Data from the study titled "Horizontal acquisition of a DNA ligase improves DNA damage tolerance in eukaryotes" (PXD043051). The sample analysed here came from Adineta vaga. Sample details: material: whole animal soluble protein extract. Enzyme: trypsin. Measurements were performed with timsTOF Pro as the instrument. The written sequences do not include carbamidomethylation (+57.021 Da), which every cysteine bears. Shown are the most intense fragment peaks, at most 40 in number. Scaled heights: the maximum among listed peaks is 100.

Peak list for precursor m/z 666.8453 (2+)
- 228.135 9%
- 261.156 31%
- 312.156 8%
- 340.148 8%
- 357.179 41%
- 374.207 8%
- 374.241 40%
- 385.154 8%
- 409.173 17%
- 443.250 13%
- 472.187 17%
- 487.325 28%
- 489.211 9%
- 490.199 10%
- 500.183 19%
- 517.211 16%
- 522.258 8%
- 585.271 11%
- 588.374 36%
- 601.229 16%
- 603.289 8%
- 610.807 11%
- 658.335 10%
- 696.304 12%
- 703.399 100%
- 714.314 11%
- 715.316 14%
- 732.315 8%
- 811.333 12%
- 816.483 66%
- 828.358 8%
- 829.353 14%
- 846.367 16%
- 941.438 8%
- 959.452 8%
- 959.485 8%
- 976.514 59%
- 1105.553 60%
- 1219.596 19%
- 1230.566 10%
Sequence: LNECLDTILNK, probability 99%
Modifications: only the fixed ones | Molecular formula: C56H97N15O20S | Error: +0.4 ppm | Explained intensity: 76% | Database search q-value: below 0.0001 | Precursor neutral mass: 1331.676 Da
Assigned peaks: 703.40 is y6, 816.48 is y7, 1105.55 is y9, 976.51 is y8, 357.18 is b3, 374.24 is y3, 588.37 is y5, 261.16 is y2, 487.33 is y4, 500.18 is b4-NH3, 1219.60 is y10, 846.37 is b7, 517.21 is b4, 443.25 is internal LDTI, 658.34 is prec-NH3++, 490.20 is internal CLDT, 228.14 is b2, 489.21 is a4, 941.44 is b8-H2O, 959.45 is b8, 828.36 is b7-H2O, 340.15 is b3-NH3, 959.49 is y8-NH3